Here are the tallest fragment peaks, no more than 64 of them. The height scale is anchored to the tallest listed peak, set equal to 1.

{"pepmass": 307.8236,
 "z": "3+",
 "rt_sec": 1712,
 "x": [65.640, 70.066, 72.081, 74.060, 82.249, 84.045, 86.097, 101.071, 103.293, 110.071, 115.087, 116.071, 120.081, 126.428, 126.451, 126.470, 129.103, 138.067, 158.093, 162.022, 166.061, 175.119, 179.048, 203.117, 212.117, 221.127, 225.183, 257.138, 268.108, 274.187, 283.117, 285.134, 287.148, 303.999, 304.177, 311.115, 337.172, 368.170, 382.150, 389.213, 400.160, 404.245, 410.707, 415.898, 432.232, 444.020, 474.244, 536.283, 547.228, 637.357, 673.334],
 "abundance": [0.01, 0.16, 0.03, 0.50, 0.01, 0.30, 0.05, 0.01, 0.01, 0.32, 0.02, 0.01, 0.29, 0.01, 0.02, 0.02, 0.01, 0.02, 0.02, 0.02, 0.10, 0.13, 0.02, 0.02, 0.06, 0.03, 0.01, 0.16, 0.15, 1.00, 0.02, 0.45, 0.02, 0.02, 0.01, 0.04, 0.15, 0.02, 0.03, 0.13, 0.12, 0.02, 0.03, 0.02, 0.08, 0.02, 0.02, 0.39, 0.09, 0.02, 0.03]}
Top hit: TFHFDVR
Probability correct: 0.99
PTMs: none
Precursor error: -1.6 ppm
Explained intensity: 74%
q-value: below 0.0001
Protein: Large ribosomal subunit protein uL11m (SMACR_01811, A0A8S9A4S6)
Residues: 73-79
Assigned peaks:
imm V	72.081
a1	74.060
imm H	110.071
imm F	120.081
y1-NH3	158.093
y1	175.119
a2	221.127
internal FH-CO	257.138
y2	274.187
internal FH	285.134
y5²⁺	337.172
b3-H2O	368.170
y3	389.213
internal HFD	400.160
y6²⁺	410.707
y4	536.283
internal FHFD	547.228
y5	673.334

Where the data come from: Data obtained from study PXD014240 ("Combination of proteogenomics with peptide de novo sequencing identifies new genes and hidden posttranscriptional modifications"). Sample: Sordaria macrospora. Sample conditions: strain: R19027 (wild type); genotype: wild type; genome: PRJNA391581; material: mycelium; time: 7 days; medium: BMM liquid medium; method: trypsin digestion, pH 8. Protease: trypsin.